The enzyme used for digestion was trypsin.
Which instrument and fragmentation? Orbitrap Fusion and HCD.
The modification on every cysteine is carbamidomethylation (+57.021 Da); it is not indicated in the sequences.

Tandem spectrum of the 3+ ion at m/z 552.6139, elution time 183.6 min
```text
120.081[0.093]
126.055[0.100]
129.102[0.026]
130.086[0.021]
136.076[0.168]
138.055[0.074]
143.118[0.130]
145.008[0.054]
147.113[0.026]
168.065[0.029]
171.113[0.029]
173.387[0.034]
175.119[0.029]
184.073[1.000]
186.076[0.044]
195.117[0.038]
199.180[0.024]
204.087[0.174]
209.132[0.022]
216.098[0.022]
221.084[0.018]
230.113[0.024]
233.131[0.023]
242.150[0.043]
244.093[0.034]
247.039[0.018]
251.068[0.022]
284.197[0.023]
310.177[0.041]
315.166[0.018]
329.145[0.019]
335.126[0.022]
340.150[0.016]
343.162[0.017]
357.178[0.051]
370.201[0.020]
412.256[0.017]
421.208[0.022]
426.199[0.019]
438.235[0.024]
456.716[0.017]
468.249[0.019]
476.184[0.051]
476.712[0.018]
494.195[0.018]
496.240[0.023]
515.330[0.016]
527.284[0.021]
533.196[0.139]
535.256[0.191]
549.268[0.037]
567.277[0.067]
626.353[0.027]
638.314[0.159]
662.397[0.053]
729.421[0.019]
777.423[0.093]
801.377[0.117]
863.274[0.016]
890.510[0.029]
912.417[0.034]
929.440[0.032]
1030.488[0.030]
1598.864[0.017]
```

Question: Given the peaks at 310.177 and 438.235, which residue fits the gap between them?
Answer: A gap of 128.058 fits glutamine (Q), residue mass 128.059.

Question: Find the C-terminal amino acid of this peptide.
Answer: Lysine, symbol K.

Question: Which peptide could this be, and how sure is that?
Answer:
1. GLLQDVTQYAEQYK (prob. 0.99)

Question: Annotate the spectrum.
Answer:
- y1-18, 129.102
- y1-17, 130.086
- Y immonium, 136.076
- a2, 143.118
- y1, 147.113
- b2, 171.113
- b3, 284.197
- y2, 310.177
- internal-AEQ, 329.145
- internal-QDV, 343.162
- internal-LQD, 357.178
- b4, 412.256
- y3-17, 421.208
- y3, 438.235
- b5, 527.284
- y4-18, 549.268
- y4, 567.277
- b6, 626.353
- y5, 638.314
- y6, 801.377
- y7-17, 912.417
- y7, 929.440
- y8, 1030.488

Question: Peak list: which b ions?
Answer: b2, b3, b4, b5 and b6.

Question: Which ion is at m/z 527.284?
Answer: The signal at m/z 527.284 corresponds to b5, namely the first 5 residues (GLLQD), charge 1+.

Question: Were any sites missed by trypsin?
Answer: It has none.

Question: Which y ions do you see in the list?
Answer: y1, y2, y3, y4, y5, y6, y7 and y8.